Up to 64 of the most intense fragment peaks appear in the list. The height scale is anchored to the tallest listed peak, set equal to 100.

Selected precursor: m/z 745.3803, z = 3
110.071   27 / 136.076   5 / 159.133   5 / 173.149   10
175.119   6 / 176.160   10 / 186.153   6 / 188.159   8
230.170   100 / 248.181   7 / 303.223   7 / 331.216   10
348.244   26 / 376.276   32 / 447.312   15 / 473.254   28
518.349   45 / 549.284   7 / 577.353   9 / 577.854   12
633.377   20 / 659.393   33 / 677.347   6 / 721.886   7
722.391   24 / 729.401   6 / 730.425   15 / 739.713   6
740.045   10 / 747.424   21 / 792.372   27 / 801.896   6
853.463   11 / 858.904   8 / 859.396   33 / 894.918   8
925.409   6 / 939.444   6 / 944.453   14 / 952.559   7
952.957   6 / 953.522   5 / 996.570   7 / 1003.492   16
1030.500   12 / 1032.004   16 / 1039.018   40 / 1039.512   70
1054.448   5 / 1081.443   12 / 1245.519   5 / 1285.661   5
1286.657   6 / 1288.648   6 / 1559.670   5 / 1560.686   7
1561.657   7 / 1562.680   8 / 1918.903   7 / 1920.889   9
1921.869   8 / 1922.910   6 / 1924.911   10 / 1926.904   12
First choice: (+229.16)-TW(+31.99)QDC(+57.02)EYK(+229.16)DAAK(+229.16) - good, 90%
Modifications: a TMT 6/10/11-plex tag on the N-terminus, dioxidation on W2, carbamidomethylation on C5, a TMT 6/10/11-plex tag on K8 and a TMT 6/10/11-plex tag on K12 | Chemical formula: C89[13C]12H155N20[15N]3O31S | Bond coverage: 9 of 11 | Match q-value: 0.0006 | Taxon: Homo sapiens | Measured neutral mass: 2233.119 Da | Stretches of unproven order: C5-E6, Y7-K8
Labelled peaks:
110.071   27 none / 136.076   5 imm(Y) / 159.133   5 none / 173.149   10 none
175.119   6 none / 176.160   10 none / 186.153   6 none / 188.159   8 none
230.170   100 whole tag / 248.181   7 none / 303.223   7 a1 / 331.216   10 b1
348.244   26 none / 376.276   32 y1 / 447.312   15 y2 / 473.254   28 none
518.349   45 y3 / 549.284   7 b2 / 577.353   9 y6(2+) / 577.854   12 y6(2+) M+1
633.377   20 y4 / 659.393   33 none / 677.347   6 b3 / 721.886   7 y8(2+)
722.391   24 none / 729.401   6 none / 730.425   15 none / 739.713   6 prec-NH3(3+)
740.045   10 prec-NH3(3+) M+1 / 747.424   21 none / 792.372   27 b4 / 801.896   6 none
853.463   11 none / 858.904   8 b9(2+) / 859.396   33 none / 894.918   8 none
925.409   6 none / 939.444   6 none / 944.453   14 none / 952.559   7 none
952.957   6 none / 953.522   5 none / 996.570   7 none / 1003.492   16 none
1030.500   12 none / 1032.004   16 none / 1039.018   40 none / 1039.512   70 none
1054.448   5 none / 1081.443   12 b6 / 1245.519   5 none / 1285.661   5 none
1286.657   6 none / 1288.648   6 none / 1559.670   5 none / 1560.686   7 none
1561.657   7 none / 1562.680   8 none / 1918.903   7 none / 1920.889   9 none
1921.869   8 none / 1922.910   6 none / 1924.911   10 none / 1926.904   12 none

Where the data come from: Biological source: Homo sapiens. Recorded for this sample: material: vitreous humor. Digestion enzyme: trypsin. How were the spectra acquired? On Orbitrap Exploris 480, using HCD.